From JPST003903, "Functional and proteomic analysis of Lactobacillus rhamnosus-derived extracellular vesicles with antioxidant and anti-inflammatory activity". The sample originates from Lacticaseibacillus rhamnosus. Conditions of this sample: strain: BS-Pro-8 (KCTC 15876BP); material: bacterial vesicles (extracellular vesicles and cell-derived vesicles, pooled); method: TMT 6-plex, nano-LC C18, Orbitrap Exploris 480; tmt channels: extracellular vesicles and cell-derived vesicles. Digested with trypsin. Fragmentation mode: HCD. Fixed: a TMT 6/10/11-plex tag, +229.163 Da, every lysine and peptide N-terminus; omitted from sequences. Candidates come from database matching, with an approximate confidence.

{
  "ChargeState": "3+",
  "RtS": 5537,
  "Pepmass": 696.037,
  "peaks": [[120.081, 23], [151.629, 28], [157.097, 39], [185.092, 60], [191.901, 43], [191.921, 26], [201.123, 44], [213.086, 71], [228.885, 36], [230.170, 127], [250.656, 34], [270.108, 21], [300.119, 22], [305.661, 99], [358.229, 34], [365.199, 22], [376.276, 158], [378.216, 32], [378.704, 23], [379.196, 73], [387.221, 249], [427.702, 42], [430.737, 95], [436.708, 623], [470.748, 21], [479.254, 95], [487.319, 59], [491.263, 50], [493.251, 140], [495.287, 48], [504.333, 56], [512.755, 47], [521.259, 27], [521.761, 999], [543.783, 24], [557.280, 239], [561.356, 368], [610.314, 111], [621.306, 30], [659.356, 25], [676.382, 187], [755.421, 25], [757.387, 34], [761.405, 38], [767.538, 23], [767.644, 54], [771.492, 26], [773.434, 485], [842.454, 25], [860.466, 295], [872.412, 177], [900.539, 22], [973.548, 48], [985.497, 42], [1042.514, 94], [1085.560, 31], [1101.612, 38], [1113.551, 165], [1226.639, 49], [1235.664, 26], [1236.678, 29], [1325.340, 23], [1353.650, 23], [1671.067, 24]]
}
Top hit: QHDFDLGAISPDGQK (almost certain, 99%)
Chemical formula: C86[13C]8H146N22[15N]2O29
Monoisotopic mass: 2085.0897 Da
Explained intensity: 88%
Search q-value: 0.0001
Neutral mass: 2085.089 Da
Peak annotations: {"imm(F)": 120.081, "internal SP-28": 157.097, "internal SP": 185.092, "internal IS": 201.123, "internal PD": 213.086, "whole tag": 230.170, "internal PDG": 270.108, "internal SPD": 300.119, "b3^2": 305.661, "b1": 358.229, "y1": 376.276, "y5-18^2": 378.216, "y5-17^2": 378.704, "b4^2": 379.196, "y5^2": 387.221, "b5-18^2": 427.702, "y6^2": 430.737, "b5^2": 436.708, "b6^2": 493.251, "b2": 495.287, "y2": 504.333, "b7-18^2": 512.755, "b7^2": 521.761, "b8^2": 557.280, "y3": 561.356, "b3": 610.314, "y4-17": 659.356, "y4": 676.382, "y5-18": 755.421, "b4": 757.387, "y5": 773.434, "y6-18": 842.454, "y6": 860.466, "b5": 872.412, "y7": 973.548, "b6": 985.497, "b7": 1042.514, "a8": 1085.560, "y9": 1101.612, "b8": 1113.551, "b9": 1226.639}